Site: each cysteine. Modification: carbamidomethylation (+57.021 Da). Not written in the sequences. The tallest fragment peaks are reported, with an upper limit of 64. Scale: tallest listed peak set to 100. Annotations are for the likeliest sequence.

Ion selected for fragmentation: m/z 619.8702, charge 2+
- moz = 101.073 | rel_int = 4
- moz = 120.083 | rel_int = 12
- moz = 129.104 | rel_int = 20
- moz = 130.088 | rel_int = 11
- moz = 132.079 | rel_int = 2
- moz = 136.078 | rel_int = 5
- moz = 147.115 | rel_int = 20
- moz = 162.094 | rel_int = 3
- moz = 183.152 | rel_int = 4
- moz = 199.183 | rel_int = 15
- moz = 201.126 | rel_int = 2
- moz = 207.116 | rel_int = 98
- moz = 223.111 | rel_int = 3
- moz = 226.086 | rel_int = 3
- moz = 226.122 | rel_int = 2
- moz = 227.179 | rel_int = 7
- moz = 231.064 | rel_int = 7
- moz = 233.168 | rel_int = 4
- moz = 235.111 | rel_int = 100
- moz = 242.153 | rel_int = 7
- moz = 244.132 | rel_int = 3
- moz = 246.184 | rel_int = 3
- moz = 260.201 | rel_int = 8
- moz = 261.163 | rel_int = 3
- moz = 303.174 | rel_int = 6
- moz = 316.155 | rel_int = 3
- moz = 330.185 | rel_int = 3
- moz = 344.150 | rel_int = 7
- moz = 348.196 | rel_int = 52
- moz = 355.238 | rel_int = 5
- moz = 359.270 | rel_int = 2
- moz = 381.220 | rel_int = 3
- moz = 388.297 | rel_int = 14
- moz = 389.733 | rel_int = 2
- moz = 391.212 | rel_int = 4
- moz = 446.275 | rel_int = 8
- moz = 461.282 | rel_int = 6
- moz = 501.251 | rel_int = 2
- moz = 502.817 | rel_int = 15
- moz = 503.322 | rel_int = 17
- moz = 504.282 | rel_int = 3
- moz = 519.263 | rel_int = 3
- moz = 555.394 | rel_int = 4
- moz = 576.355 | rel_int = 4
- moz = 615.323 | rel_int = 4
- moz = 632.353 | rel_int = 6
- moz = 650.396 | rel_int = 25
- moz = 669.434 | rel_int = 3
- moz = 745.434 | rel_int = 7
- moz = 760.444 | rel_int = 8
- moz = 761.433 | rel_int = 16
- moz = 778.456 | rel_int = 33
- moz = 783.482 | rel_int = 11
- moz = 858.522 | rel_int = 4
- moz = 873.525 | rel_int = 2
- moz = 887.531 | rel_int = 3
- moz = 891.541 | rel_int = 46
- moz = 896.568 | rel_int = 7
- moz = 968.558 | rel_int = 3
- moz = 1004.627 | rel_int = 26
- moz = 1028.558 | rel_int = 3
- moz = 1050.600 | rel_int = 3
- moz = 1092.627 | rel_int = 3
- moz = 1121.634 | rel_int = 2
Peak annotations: {"y1": 147.115, "y2": 260.201, "y3": 388.297, "y4": 503.322, "y5": 650.396, "y6": 778.456, "y6²⁺": 389.733, "y7": 891.541, "y7²⁺": 446.275, "y8": 1004.627, "y8²⁺": 502.817, "y9²⁺": 576.355, "b2": 235.111, "b3": 348.196, "b4": 461.282, "b9": 1092.627, "y1-H2O": 129.104, "y1-NH3": 130.088, "y6-H2O": 760.444, "y6-NH3": 761.433, "y6-NH3²⁺": 381.220, "y7-H2O": 873.525, "b3-H2O": 330.185, "a2": 207.116, "internal LL-CO": 199.183, "internal LL": 227.179, "internal FL-CO": 233.168, "internal LQ": 242.153, "internal DK": 244.132, "internal FL": 261.163, "internal LLQ": 355.238, "internal QFDK": 519.263, "immonium Q": 101.073, "immonium F": 120.083}
ID: SFLLQFDKLK
Posterior probability: 0.99
Next best: none in contention
Modified residues: none
Formula: C60H95N13O15
Share of listed intensity explained: 84%
Cleavages seen: 9 of 9
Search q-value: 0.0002
Precursor neutral mass: 1237.726 Da

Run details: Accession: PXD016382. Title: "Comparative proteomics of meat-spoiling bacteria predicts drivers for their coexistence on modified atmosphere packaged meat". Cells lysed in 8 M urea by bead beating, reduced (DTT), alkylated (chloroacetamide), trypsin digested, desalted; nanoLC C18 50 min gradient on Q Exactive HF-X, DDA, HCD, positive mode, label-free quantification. Experimental condition: material: bacterial cells; medium: meat simulation medium; time: exponential growth phase. Peptides were produced with trypsin as the protease. Spectra from Q Exactive HF-X, fragmentation method HCD.